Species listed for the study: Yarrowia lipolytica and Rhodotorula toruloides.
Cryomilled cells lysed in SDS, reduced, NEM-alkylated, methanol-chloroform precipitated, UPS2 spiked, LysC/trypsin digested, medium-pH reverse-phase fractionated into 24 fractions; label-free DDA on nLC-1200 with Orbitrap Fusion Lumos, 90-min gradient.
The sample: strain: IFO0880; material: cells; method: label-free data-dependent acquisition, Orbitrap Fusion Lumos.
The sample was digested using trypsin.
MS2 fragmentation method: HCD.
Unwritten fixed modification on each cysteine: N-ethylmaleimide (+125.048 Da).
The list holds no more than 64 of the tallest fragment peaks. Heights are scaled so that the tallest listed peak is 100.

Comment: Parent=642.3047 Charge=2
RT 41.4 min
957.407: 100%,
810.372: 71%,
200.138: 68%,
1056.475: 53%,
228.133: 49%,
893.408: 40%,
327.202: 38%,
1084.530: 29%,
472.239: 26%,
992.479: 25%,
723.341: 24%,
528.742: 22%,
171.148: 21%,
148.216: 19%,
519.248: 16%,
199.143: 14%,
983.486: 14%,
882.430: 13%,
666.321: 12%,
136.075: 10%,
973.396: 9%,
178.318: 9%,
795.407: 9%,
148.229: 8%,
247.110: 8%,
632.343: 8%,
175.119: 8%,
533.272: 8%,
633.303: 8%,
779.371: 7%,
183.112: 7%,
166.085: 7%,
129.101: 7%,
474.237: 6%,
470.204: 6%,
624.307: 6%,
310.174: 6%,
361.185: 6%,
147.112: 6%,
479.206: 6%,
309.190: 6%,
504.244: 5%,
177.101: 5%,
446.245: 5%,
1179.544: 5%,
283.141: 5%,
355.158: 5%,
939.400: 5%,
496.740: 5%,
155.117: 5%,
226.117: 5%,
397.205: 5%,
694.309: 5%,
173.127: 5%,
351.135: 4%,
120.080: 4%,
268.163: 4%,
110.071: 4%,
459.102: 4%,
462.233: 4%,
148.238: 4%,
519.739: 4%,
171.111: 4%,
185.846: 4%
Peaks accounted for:
- 175.119: y1 +R
- 361.185: y3 +GE
- 462.233: y4 +T
- 519.248: y5 +G
- 666.321: y6 +F
- 723.341: y7 +G
- 810.372: y8 +S
- 957.407: y9 +M[+15.9949]
- 479.206: y9^2
- 1056.475: y10 +V
- 528.742: y10^2
- 228.133: b2 +NL
- 327.202: b3 +V
- 474.237: b4 +M[+15.9949]
- 893.408: y9-CH4SO
- 939.400: y9-H2O
- 470.204: y9-H2O^2
- 992.479: y10-CH4SO
- 496.740: y10-CH4SO^2
- 519.739: y10-H2O^2
- 309.190: b3-H2O
- 310.174: b3-NH3
- 200.138: a2
- 446.245: a4
- 633.303: precursor-H2O^2
- 247.110: int VM[+15.9949]
- 120.080: immonium F
Interpretation: NLVM[+15.9949]SGFGTGER - secure
Monoisotopic mass: 1282.5976 Da
Precursor mass error: -2.1 ppm
Backbone bonds with an ion: 9 of 11
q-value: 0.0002
Order taken from the database: N1-L2, G10-E11